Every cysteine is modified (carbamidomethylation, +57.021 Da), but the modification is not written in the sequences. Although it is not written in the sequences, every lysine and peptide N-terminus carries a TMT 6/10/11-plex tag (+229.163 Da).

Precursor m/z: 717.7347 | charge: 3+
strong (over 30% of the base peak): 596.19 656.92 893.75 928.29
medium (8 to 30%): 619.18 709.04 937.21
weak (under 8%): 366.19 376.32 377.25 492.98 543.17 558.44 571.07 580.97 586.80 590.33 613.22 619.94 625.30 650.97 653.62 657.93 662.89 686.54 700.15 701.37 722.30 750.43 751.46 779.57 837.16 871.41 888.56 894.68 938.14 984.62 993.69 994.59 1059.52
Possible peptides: {"IVGDEQLTKDDISIF": "99%"}
PTMs: only the fixed ones | Monoisotopic mass: 2150.1876 Da | Precursor mass error: -2.5 ppm | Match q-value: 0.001 | Source protein: Ataxin-10 (Atxn10, Q9ER24) | Neutral mass: 2150.182 Da | Cleavage: one end was not made by the enzyme
Marked peaks: 366.19 = y3 | 709.04 = y6 | 492.98 = b7^2+ | 779.57 = b10^2+ | 837.16 = b11^2+ | 893.75 = b12^2+ | 937.21 = b13^2+ | 993.69 = b14^2+ | 928.29 = b13-H2O^2+

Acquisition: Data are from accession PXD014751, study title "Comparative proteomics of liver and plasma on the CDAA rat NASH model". Taxon: Rattus norvegicus. Conditions of this sample: strain: Han Wistar (RjHan:WI); time: 12 weeks on diet; diet: CDAA and CSAA animals mixed in one TMT plex. Digestion enzyme: trypsin. Instrument: Orbitrap Fusion Lumos, CID. Fragment m/z values are accurate only to about 0.5.